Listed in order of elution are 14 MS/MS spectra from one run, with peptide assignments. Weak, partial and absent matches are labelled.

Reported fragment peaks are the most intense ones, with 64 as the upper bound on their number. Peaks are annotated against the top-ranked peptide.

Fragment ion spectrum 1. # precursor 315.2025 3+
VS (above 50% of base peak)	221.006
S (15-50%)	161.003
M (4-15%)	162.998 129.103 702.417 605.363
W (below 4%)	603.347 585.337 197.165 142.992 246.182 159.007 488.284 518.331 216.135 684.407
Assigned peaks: y(2) at 246.182, y(5) at 518.331, y(6) at 605.363, y(7)-18 at 684.407, y(7) at 702.417
Putative IDs:
  KLPSGSKKV	90%
Theoretical neutral mass: 942.5862 Da; Intensity explained: 8%; Bonds covered: 4 of 8; Source protein: Large ribosomal subunit protein uL2 (RPL8, P62917)

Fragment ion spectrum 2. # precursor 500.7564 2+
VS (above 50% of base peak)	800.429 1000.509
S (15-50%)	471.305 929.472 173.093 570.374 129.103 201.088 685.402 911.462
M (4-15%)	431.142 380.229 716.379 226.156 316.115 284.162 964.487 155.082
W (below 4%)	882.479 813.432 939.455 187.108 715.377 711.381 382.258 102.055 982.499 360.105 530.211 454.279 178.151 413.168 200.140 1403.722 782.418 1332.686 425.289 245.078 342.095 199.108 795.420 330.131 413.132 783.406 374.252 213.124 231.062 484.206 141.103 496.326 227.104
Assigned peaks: imm E at 102.055, a(2) at 173.093, y(2)-18 at 200.140, b(2) at 201.088, internal-DD at 231.062, internal-ED at 245.078, b(3) at 316.115, internal-DDV at 330.131, internal-EDD-18 at 342.095, internal-EDD at 360.105, y(3) at 374.252, internal-PRK at 382.258, b(4)-18 at 413.132, b(4) at 431.142, y(4)-17 at 454.279, y(4) at 471.305, b(5) at 530.211, y(5) at 570.374, y(6) at 685.402, y(7)-18 at 782.418, y(7)-17 at 783.406, y(7) at 800.429, b(8) at 911.462, y(8) at 929.472, precursor at 1000.509
Putative IDs:
  AEDDVPRKA	99%
Theoretical neutral mass: 999.4985 Da; Intensity explained: 80%; Bonds covered: 7 of 8; Source protein: Transcription elongation factor A protein-like 4 (TCEAL4, Q96EI5)

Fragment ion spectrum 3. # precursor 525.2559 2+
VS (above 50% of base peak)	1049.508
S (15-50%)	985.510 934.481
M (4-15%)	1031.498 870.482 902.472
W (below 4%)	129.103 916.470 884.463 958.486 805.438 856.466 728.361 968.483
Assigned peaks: b(6) at 728.361, y(6) at 805.438, a(7) at 856.466, y(7)-64 at 870.482, b(7) at 884.463, y(7)-18 at 916.470, y(7) at 934.481, precursor at 1049.508
Putative IDs:
  DEREVVRM(+15.99)	90%
Theoretical neutral mass: 1048.4971 Da; Intensity explained: 67%; Bonds covered: 4 of 7; Source protein: DNA-directed RNA polymerase, mitochondrial (POLRMT, O00411)

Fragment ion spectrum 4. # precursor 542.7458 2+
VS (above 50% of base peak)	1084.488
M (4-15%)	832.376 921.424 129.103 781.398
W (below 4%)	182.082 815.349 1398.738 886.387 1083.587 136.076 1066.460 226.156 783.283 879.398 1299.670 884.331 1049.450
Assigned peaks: imm Y at 136.076, y(1) at 182.082, y(6) at 781.398, b(7)-17 at 815.349, b(7) at 832.376, y(7)-17 at 879.398, b(8)-17 at 886.387, precursor at 1084.488
Putative IDs:
  GMDRRTDAY	90%
Theoretical neutral mass: 1083.4767 Da; Intensity explained: 83%; Bonds covered: 3 of 8; Source protein: Tuberin (TSC2, P49815)

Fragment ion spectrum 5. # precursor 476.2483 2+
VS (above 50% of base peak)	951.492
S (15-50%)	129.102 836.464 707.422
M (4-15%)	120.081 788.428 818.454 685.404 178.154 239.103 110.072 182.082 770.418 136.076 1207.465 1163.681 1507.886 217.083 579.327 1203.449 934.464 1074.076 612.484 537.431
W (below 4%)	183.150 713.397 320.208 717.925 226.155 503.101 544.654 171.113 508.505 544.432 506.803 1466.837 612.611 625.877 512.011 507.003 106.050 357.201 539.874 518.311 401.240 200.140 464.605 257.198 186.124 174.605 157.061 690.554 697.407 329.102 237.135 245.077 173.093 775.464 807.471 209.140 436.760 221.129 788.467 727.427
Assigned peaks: imm Y at 136.076, y(1) at 182.082, a(2) at 217.083, y(2) at 239.103, b(2) at 245.077, b(6)^2+ at 357.201, y(5) at 579.327, a(6) at 685.404, y(6) at 707.422, b(6) at 713.397, b(7) at 770.418, y(7)-18 at 818.454, y(7) at 836.464, precursor at 951.492
Putative IDs:
  DEKRLAGY	99%
Theoretical neutral mass: 950.4821 Da; Intensity explained: 53%; Bonds covered: 5 of 7; Source protein: Integrator complex subunit 8 (INTS8, Q75QN2)

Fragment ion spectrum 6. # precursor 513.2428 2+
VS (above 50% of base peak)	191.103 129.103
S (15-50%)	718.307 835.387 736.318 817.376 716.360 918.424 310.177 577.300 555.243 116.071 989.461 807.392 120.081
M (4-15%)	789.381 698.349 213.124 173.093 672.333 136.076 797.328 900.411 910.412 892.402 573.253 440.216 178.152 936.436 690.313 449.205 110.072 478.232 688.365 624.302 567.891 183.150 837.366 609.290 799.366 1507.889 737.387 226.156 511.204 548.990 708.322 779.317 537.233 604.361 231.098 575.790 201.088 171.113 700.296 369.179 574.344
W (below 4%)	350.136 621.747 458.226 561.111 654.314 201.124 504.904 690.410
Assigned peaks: imm Y at 136.076, y(2)-18 at 173.093, y(2) at 191.103, internal-VT at 201.124, a(2) at 231.098, internal-ADY at 350.136, b(3)-18 at 369.179, b(4)-18 at 440.216, internal-ADYV at 449.205, b(4) at 458.226, internal-KADY at 478.232, b(5)-18 at 555.243, b(5) at 573.253, a(6) at 708.322, b(6)-18 at 718.307, b(6) at 736.318, a(7) at 807.392, b(7)-18 at 817.376, b(7) at 835.387, b(8)-18 at 918.424, b(8) at 936.436
Putative IDs:
  EEKADYVTA	99%
Theoretical neutral mass: 1024.4713 Da; Intensity explained: 49%; Bonds covered: 5 of 8; Source protein: Apolipoprotein L6 (APOL6, Q9BWW8)

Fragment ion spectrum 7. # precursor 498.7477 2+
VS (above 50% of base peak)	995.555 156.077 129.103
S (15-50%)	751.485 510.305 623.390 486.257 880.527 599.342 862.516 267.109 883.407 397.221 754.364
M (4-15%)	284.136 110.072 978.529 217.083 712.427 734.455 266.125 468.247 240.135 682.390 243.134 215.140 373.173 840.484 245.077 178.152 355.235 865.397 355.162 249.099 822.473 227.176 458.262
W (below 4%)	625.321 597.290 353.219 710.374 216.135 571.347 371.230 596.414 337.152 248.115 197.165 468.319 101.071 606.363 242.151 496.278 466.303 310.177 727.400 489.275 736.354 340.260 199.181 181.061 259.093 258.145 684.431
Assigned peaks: a(2) at 215.140, b(2) at 243.134, y(2) at 310.177, y(4) at 496.278, y(5) at 625.321, y(6)-18 at 736.354, y(6) at 754.364, y(7)-18 at 865.397, y(7) at 883.407
Putative IDs:
  IEEEVSKY	90%
Theoretical neutral mass: 995.4811 Da; Intensity explained: 9%; Bonds covered: 5 of 7; Source protein: Serine/threonine-protein kinase TBK1 (TBK1, Q9UHD2)
Likely co-fragmented peptide: DEKILIQH (2+, m/z 498.28): y(1) at 156.077, b(2) at 245.077, y(2) at 284.136, b(3) at 373.173, y(3) at 397.221, b(4) at 486.257, y(4) at 510.305, b(5) at 599.342, y(5) at 623.390, b(6) at 712.427, y(6) at 751.485, b(7) at 840.484, y(7) at 880.527

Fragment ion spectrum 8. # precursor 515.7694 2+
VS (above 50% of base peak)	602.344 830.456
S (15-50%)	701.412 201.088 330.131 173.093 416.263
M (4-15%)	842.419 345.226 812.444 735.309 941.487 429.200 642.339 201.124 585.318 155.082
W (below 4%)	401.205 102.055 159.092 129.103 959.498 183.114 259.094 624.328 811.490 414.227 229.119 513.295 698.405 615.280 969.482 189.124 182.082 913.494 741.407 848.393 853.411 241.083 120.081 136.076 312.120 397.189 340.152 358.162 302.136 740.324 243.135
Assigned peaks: imm E at 102.055, imm W at 159.092, a(2) at 173.093, y(2) at 189.124, b(2) at 201.088, internal-EV-28 at 201.124, internal-EV at 229.119, internal-EE-18 at 241.083, internal-EE at 259.094, a(3) at 302.136, b(3)-18 at 312.120, b(3) at 330.131, internal-EEV-18 at 340.152, y(3) at 345.226, internal-EEV at 358.162, a(4) at 401.205, internal-WAR at 414.227, y(4) at 416.263, b(4) at 429.200, internal-VWAR at 513.295, y(5)-17 at 585.318, y(5) at 602.344, b(5) at 615.280, y(6) at 701.412, y(7)-18 at 812.444, y(7) at 830.456, b(7) at 842.419, a(8) at 913.494, b(8) at 941.487, y(8) at 959.498
Putative IDs:
  AEEVWARVA	99%
Theoretical neutral mass: 1029.5243 Da; Intensity explained: 91%; Bonds covered: 8 of 8; Source protein: Transmembrane protein 209 (TMEM209, Q96SK2)

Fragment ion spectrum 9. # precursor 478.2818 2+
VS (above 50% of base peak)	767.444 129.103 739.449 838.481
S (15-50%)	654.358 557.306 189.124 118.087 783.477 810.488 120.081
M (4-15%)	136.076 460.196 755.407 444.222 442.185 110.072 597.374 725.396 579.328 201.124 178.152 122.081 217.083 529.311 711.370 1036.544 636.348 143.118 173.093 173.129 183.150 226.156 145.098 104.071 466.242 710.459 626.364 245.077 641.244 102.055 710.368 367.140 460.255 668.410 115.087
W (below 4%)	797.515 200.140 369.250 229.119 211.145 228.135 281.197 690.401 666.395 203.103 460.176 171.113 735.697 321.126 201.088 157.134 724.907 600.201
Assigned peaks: y(1) at 118.087, a(2) at 145.098, y(2)-18 at 171.113, b(2) at 173.093, internal-IP-28 at 183.150, y(2) at 189.124, internal-IP at 211.145, b(4) at 444.222, a(5) at 529.311, b(5) at 557.306, a(6) at 626.364, b(6)-18 at 636.348, b(6) at 654.358, a(7) at 739.449, b(7) at 767.444, y(7) at 783.477, a(8) at 810.488, b(8) at 838.481
Putative IDs:
  TADRIPIAV	99%
Theoretical neutral mass: 954.5498 Da; Intensity explained: 55%; Bonds covered: 6 of 8; Source protein: Stalled ribosome sensor GCN1 (GCN1, Q92616)

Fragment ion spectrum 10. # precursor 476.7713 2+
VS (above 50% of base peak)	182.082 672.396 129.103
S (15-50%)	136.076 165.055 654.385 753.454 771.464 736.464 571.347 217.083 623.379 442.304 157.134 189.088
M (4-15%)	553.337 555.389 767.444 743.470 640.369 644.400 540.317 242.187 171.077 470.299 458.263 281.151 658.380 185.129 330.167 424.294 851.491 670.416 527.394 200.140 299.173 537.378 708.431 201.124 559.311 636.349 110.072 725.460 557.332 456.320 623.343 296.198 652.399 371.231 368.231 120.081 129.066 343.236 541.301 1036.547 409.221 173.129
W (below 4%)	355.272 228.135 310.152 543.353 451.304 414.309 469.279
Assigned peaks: imm Y at 136.076, internal-TV-28 at 173.129, y(1) at 182.082, a(2) at 189.088, internal-TV at 201.124, b(2) at 217.083, internal-IK at 242.187, y(2) at 281.151, b(3) at 330.167, internal-KIT at 343.236, internal-IKI at 355.272, internal-KITV at 442.304, internal-IKIT at 456.320, b(4) at 458.263, internal-DIKI at 470.299, a(5) at 543.353, b(5)-18 at 553.337, b(5) at 571.347, y(5) at 623.379, a(6) at 644.400, b(6)-18 at 654.385, b(6) at 672.396, y(6) at 736.464, a(7) at 743.470, b(7)-18 at 753.454, b(7) at 771.464, y(7) at 851.491
Putative IDs:
  TDIKITVY	99%
Theoretical neutral mass: 951.5277 Da; Intensity explained: 63%; Bonds covered: 7 of 7; Source protein: ADP-ribose glycohydrolase OARD1 (OARD1, Q9Y530)

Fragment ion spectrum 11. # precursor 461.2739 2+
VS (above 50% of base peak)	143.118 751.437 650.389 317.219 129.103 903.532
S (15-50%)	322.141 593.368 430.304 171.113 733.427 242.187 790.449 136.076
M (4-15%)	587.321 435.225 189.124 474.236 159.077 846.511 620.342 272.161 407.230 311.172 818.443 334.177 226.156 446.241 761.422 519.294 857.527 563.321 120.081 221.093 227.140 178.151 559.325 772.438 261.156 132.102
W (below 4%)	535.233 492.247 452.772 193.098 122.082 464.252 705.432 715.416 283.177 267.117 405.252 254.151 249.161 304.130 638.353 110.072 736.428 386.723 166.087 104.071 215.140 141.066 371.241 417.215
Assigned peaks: y(1) at 132.102, imm Y at 136.076, internal-TG-18 at 141.066, a(2) at 143.118, internal-TG at 159.077, b(2) at 171.113, y(2) at 189.124, internal-GY-28 at 193.098, internal-LT at 215.140, internal-GY at 221.093, internal-IK at 242.187, b(3)-18 at 254.151, b(3) at 272.161, internal-TGY-18 at 304.130, b(4)-18 at 311.172, y(3) at 317.219, internal-TGY at 322.141, internal-GYI at 334.177, b(8)-18^2+ at 386.723, internal-YIK at 405.252, y(4) at 430.304, internal-LTGY at 435.225, a(5) at 464.252, b(5)-18 at 474.236, b(5) at 492.247, b(6)-18 at 587.321, y(5) at 593.368, y(6) at 650.389, a(7) at 705.432, b(7)-18 at 715.416, b(7) at 733.427, y(7) at 751.437, b(8)-18 at 772.438, b(8) at 790.449, y(8)-18 at 846.511
Putative IDs:
  GLTGYIKGI	99%
Theoretical neutral mass: 920.5331 Da; Intensity explained: 75%; Bonds covered: 7 of 8; Source protein: Signal recognition particle subunit SRP68 (SRP68, Q9UHB9)

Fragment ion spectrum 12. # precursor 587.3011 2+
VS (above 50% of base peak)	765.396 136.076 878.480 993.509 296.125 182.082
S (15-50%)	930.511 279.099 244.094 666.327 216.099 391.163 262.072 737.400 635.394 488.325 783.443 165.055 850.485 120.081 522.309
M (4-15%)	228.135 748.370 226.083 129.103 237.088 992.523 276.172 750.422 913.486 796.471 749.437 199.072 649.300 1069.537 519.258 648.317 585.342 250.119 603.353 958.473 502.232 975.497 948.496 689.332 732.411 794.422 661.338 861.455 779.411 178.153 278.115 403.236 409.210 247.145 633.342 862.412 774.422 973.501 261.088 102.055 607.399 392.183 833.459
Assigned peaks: imm F at 120.081, imm Y at 136.076, y(1) at 182.082, b(2) at 228.135, internal-VF at 247.145, y(2)-18 at 278.115, y(2)-17 at 279.099, y(2) at 296.125, y(3)-17 at 392.183, y(3) at 409.210, b(4)-17 at 502.232, b(4) at 519.258, a(6) at 737.400, b(6)-17 at 748.370, b(6) at 765.396, a(7) at 850.485, b(7)-17 at 861.455, b(7) at 878.480, b(8)-17 at 975.497, b(8) at 992.523
Putative IDs:
  NLYQVFINY	50%
  NLYQFVINY	45%
Two adjacent residues could be the other way round.

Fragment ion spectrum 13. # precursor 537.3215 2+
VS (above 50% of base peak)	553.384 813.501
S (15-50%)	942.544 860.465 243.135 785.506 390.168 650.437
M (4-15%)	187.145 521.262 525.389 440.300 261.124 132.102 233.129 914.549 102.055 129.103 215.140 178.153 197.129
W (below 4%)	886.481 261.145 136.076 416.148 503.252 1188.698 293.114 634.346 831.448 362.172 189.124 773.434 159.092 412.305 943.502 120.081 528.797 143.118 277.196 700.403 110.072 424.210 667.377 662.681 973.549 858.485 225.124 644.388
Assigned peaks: imm E at 102.055, y(1) at 132.102, imm Y at 136.076, internal-PY-28 at 233.129, y(2)-18 at 243.135, internal-PY at 261.124, y(2) at 261.145, b(5)^2+ at 277.196, internal-YE at 293.114, internal-PYE at 390.168, a(4) at 412.305, y(3) at 424.210, b(4) at 440.300, y(4)-18 at 503.252, y(4) at 521.262, a(5) at 525.389, b(5) at 553.384, y(5) at 634.346, b(6) at 650.437, a(7) at 785.506, b(7) at 813.501, a(8) at 914.549, b(8) at 942.544
Putative IDs:
  RLAVLPYEL	99%
Theoretical neutral mass: 1072.6281 Da; Intensity explained: 79%; Bonds covered: 5 of 8; Source protein: RNA-binding protein NOB1 (NOB1, Q9ULX3)
Likely co-fragmented peptide: TLSERLWGL (2+, m/z 537.80): y(2) at 189.124, b(2) at 215.140, y(5) at 644.388, b(6) at 700.403, y(6) at 773.434, y(7) at 860.465, b(7) at 886.481, b(8) at 943.502, y(8) at 973.549

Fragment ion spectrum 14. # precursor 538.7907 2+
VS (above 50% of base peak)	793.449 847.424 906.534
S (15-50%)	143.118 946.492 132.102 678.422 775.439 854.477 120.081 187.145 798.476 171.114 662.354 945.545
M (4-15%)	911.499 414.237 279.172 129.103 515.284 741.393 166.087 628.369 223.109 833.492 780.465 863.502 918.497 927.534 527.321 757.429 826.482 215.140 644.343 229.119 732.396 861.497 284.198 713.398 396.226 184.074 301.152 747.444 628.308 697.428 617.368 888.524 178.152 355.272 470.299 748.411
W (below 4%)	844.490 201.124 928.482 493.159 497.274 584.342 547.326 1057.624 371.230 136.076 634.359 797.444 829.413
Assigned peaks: imm F at 120.081, y(1) at 166.087, y(2) at 223.109, b(5) at 628.308, a(6) at 713.398, b(6) at 741.393, a(7) at 826.482, y(7) at 833.492, b(7) at 854.477, b(8) at 911.499
Putative IDs:
  NEIRDLLGF	90%
Theoretical neutral mass: 1075.5662 Da; Intensity explained: 14%; Bonds covered: 5 of 8; Source protein: Short transient receptor potential channel 1 (TRPC1, P48995)

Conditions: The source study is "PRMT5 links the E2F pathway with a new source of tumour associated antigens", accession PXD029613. In terms of species, the sample is from Homo sapiens. HLA class I complexes immunoprecipitated with W6/32 antibody, eluted with acetic acid, peptides separated on ProSwift RP-1S into two pooled fractions (even/odd), label-free, Orbitrap Fusion Lumos. Recorded for this sample: strain: HCT116; material: colon cancer cells. Prep note: protease digestion skipped. Instrument: Orbitrap Fusion Lumos.